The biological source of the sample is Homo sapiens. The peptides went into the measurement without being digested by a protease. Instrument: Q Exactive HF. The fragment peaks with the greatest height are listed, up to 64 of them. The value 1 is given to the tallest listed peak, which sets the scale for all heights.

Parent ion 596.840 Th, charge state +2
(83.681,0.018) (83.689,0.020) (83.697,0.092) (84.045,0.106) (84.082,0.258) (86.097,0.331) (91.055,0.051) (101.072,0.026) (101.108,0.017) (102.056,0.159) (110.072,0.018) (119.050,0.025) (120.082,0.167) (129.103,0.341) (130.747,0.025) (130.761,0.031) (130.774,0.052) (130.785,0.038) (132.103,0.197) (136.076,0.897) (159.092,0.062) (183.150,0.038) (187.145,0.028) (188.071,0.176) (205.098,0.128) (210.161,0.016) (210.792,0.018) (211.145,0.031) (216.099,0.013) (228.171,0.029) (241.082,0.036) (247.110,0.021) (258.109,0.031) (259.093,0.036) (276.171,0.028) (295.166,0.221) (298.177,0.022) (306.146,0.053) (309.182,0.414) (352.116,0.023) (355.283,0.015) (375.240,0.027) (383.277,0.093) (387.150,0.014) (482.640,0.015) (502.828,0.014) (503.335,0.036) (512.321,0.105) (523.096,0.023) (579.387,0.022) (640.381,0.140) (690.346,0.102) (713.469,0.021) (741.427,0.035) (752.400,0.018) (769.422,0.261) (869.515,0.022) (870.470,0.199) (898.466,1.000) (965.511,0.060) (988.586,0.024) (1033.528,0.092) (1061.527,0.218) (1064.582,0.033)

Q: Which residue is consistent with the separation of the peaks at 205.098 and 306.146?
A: The spacing comes out at 101.048. That corresponds to threonine (T), residue mass 101.048.

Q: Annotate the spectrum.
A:
205.098: y(1) +W
306.146: y(2) +T
690.346: y(6)
965.511: y(8) +FK
1064.582: y(9) +V
228.171: b(2) +KV
375.240: b(3) +F
503.335: b(4) +K
713.469: b(6) +PI
988.586: b(9) +SST
210.161: b(2)-H2O
211.145: b(2)-NH3
101.108: a(1)
84.082: immonium K-NH3
86.097: immonium L/I
120.082: immonium F
159.092: immonium W

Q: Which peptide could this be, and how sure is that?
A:
1. KVFKPISSTW 99%

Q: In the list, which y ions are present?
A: y1, y2, y6, y8 and y9.

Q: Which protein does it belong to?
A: Dual E2 ubiquitin-conjugating enzyme/E3 ubiquitin-protein ligase BIRC6 (BIRC6, Q9NR09), residues 2511 to 2520.